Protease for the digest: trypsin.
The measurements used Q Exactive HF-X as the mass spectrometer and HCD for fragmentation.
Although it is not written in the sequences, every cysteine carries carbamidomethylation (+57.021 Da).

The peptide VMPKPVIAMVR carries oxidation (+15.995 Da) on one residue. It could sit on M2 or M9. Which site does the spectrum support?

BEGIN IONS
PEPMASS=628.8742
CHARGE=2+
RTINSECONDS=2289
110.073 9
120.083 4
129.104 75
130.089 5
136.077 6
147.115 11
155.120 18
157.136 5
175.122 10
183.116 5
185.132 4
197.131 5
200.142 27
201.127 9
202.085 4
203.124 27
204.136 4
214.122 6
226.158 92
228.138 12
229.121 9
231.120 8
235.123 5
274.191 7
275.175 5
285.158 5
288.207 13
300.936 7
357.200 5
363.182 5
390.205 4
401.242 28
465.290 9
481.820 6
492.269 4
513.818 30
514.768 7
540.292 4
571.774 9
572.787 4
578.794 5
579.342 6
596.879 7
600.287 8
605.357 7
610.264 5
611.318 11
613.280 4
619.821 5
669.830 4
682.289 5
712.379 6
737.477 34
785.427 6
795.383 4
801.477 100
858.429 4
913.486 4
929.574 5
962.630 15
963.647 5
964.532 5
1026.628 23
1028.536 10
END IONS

Placement on M9 fits y7++ at 401.242, y9++ at 513.818 and y7 at 801.477; placement on M2 does not. The modification sits at M9, so the peptide is VMPKPVIAM(ox)VR.

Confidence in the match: confident, 99%
Ions assigned:
ion	m/z
y1 +R	175.122
y2 +V	274.191
y4 +AM(ox)	492.269
y5 +I	605.357
y7 +PV	801.477
y7++	401.242
y8 +K	929.574
y8++	465.290
y9 +P	1026.628
y9++	513.818
y10++ +M	579.342
b2 +VM	231.120
y7-CH4SO	737.477
y9-CH4SO	962.630
y9-CH4SO++	481.820
a2	203.124
internal-MPK	357.200